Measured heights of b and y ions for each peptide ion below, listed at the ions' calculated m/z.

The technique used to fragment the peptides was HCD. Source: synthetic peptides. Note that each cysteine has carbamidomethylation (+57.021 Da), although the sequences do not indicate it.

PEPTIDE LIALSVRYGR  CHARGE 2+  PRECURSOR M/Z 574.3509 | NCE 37
175.119 31% "y1"
227.175 100% "b2"
232.140 6% "y2"
298.213 58% "b3"
325.690 6% "y5^2"
369.206 6% "y6^2"
395.204 22% "y3"
411.297 3% "b4"
425.748 15% "y7^2"
461.267 50% "y8^2"
517.809 53% "y9^2"
551.305 5% "y4"
650.373 6% "y5"
737.405 22% "y6"
753.498 9% "b7"
850.489 15% "y7"
921.526 49% "y8"
973.583 10% "b9"
1034.611 4% "y9"

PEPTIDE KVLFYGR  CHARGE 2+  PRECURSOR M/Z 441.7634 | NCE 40
175.119 25% "y1"
228.171 5% "b2"
232.140 10% "y2"
341.255 1% "b3"
395.204 20% "y3"
542.272 41% "y4"
655.356 100% "y5"
754.425 42% "y6"

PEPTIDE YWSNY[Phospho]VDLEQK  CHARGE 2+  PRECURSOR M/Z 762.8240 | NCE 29
147.113 4% "y1"
275.171 9% "y2"
350.150 29% "b2"
404.214 8% "y3"
437.182 3% "b3"
517.298 15% "y4"
544.737 2% "y8^2"
588.253 5% "y9^2"
632.325 15% "y5"
681.292 12% "y10^2"
731.393 13% "y6"
794.255 3% "b5"
893.323 1% "b6"
974.423 10% "y7"
1008.350 2% "b7"
1088.466 18% "y8"
1121.434 1% "b8"
1175.498 100% "y9"
1361.577 3% "y10"
1378.535 1% "b10"

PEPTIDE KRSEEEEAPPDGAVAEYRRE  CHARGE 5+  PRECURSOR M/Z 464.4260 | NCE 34
148.060 23% "y1"
285.203 2% "b2"
304.162 5% "y2"
308.163 1% "y7^3"
312.167 19% "y4^2"
315.664 3% "b5^2"
376.688 2% "y5^2"
380.185 15% "b6^2"
412.206 31% "y6^2"
421.542 5% "y11^3"
444.707 41% "b7^2"
453.893 10% "y12^3"
460.263 2% "y3"
461.741 51% "y7^2"
480.225 100% "b8^2"
497.259 13% "y8^2"
501.278 4% "b4"
525.770 99% "y9^2"
528.751 16% "b9^2"
583.283 56% "y10^2"
630.321 5% "b5"
631.810 55% "y11^2"
680.336 2% "y12^2"
759.363 6% "b6"
823.406 1% "y6"
888.406 5% "b7"
959.443 4% "b8"

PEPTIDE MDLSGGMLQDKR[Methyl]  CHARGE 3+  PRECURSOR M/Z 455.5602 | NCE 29
189.135 20% "y1"
247.075 41% "b2"
317.230 48% "y2"
337.203 7% "y5^2"
360.159 3% "b3"
402.723 8% "y6^2"
431.234 16% "y7^2"
432.257 13% "y3"
459.745 52% "y8^2"
503.261 100% "y9^2"
559.803 45% "y10^2"
560.315 47% "y4"
617.316 46% "y11^2"
673.399 31% "y5"
804.440 9% "y6"
861.461 9% "y7"
918.483 22% "y8"
1005.515 28% "y9"

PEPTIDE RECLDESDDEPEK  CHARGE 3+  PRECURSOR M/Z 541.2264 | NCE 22
147.113 11% "y1"
223.594 5% "b3^2"
276.155 2% "y2"
280.136 15% "b4^2"
286.151 9% "b2"
309.142 2% "y5^2"
337.650 42% "b5^2"
366.656 8% "y6^2"
373.208 42% "y3"
402.171 24% "b6^2"
410.172 38% "y7^2"
445.687 18% "b7^2"
446.182 77% "b3"
474.693 10% "y8^2"
502.251 17% "y4"
503.201 3% "b8^2"
532.207 5% "y9^2"
559.266 76% "b4"
560.714 5% "b9^2"
617.278 48% "y5"
625.236 4% "b10^2"
668.764 1% "y11^2"
674.293 88% "b5"
732.305 80% "y6"
738.283 3% "b12^2"
803.335 61% "b6"
819.337 100% "y7"
890.367 6% "b7"
948.379 37% "y8"
1005.394 2% "b8"
1063.406 13% "y9"
1120.421 3% "b9"
1249.464 3% "b10"

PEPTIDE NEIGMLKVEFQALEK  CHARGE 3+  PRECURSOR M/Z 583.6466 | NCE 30
147.113 25% "y1"
244.093 58% "b2"
276.155 10% "y2"
357.177 20% "b3"
389.239 5% "y3"
460.277 5% "y4"
546.308 16% "y9^2"
588.335 3% "y5"
602.850 12% "y10^2"
668.371 10% "y11^2"
696.881 100% "y12^2"
735.404 12% "y6"
753.423 74% "y13^2"
817.945 8% "y14^2"
864.446 21% "y7"
963.515 32% "y8"
1091.609 9% "y9"

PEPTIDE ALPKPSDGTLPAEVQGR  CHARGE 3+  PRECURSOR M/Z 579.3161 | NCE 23
185.128 6% "b2"
232.140 2% "y2"
360.199 3% "y3"
378.704 100% "y7^2"
434.232 4% "b9^2"
435.246 7% "y8^2"
459.267 4% "y4"
490.774 2% "b10^2"
588.310 7% "y5"
659.347 8% "y6"
663.836 1% "y13^2"
756.400 84% "y7"
766.409 2% "b8"
776.410 11% "y15^2"
867.457 26% "b9"
869.484 1% "y8"
980.541 25% "b10"

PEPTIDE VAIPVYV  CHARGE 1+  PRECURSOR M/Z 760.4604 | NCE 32
171.113 14% "b2"
281.150 100% "y2"
284.197 9% "b3"
380.218 5% "y3"
381.250 10% "b4"
477.271 97% "y4"
480.318 4% "b5"
590.355 8% "y5"
643.381 3% "b6"